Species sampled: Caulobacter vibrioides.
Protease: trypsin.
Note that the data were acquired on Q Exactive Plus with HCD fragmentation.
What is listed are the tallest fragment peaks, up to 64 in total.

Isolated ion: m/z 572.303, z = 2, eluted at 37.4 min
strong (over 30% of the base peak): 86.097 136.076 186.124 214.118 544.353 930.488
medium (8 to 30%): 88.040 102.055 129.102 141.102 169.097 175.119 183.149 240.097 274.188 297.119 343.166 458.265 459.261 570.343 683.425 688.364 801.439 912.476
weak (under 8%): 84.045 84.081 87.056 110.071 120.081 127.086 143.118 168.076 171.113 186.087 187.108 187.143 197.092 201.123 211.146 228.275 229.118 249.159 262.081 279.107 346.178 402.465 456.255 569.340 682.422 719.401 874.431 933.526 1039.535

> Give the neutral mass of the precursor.
1142.591 Da = 2 × (m/z − 1.00728).

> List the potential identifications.
NVELDGIEVR - 0.99

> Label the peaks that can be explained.
186.12 is a2; 86.10 is imm L/I; 930.49 is y8; 214.12 is b2; 801.44 is y7; 274.19 is y2; 175.12 is y1; 88.04 is imm D; 688.36 is y6; 102.06 is imm E; 912.48 is y8-H2O; 143.12 is int. GI-CO; 84.05 is imm E-H2O; 201.12 is int. VE-CO; 229.12 is int. VE; 171.11 is int. GI; 197.09 is b2-NH3; 87.06 is a1

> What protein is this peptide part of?
Endopygalactorunase (CCNA_00608, A0A0H3C448), residues 457 to 466.

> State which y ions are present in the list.
y1, y2, y6, y7 and y8.